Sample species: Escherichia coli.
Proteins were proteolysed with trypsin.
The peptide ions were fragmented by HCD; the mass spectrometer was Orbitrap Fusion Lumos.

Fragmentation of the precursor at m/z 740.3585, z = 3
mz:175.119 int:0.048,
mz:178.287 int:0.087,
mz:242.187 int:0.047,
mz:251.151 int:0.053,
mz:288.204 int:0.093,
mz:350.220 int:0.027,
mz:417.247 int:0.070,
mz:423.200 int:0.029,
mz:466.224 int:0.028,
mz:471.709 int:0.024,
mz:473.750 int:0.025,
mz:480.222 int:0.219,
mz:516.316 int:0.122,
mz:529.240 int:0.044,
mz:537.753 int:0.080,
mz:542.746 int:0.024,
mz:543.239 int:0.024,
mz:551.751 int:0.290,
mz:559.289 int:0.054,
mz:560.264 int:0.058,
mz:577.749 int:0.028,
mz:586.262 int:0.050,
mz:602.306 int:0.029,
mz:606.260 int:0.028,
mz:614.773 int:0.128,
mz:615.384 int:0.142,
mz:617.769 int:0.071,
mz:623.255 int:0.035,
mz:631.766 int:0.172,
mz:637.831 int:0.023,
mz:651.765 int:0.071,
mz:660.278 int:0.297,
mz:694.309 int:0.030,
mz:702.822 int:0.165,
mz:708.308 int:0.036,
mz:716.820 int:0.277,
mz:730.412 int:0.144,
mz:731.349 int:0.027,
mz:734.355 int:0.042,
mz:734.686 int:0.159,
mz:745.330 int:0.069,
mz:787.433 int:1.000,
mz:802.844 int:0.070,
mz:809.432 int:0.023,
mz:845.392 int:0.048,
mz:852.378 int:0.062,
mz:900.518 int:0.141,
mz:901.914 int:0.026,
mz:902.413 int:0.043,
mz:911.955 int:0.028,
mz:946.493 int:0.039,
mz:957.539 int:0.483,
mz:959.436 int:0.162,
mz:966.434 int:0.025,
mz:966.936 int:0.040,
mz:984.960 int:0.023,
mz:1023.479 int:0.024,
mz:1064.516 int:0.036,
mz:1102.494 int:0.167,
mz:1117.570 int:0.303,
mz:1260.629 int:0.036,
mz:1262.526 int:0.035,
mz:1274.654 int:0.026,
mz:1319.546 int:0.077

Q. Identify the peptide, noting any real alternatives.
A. LHVHDENNE[Methyl]C[Carbamidomethyl]GIGDVVEIR (90%)

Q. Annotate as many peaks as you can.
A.
mz,ion
787.433,y7
957.539,y9
1117.570,y10
660.278,b11^2
551.751,b9^2
716.820,b12^2
480.222,b8^2
631.766,b10^2
1102.494,b9
959.436,b8
734.686,precursor-NH3^3
730.412,y6
615.384,y5
900.518,y8
516.316,y4
288.204,y2
1319.546,b11
651.765,b11-NH3^2
417.247,y3
802.844,b14^2
745.330,b13^2
852.378,b15^2
559.289,y10^2
251.151,b2
175.119,y1
845.392,b7
902.413,b16^2 13C
734.355,precursor-H2O^3
966.936,b17^2 13C
708.308,b12-NH3^2
1260.629,y11
623.255,b10-NH3^2
1262.526,b10
602.306,b5
423.200,b7^2
731.349,b6
350.220,b3
901.914,b16^2
966.434,b17^2
471.709,b8-NH3^2
543.239,b9-NH3^2
542.746,b9-H2O^2
984.960,y17^2

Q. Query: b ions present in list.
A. b2, b3, b5, b6, b7, b8, b9, b10, b11, b12, b13, b14, b15, b16 and b17.

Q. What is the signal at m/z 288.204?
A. The peak at m/z 288.204 is y2: the last 2 residues (IR), charge 1+.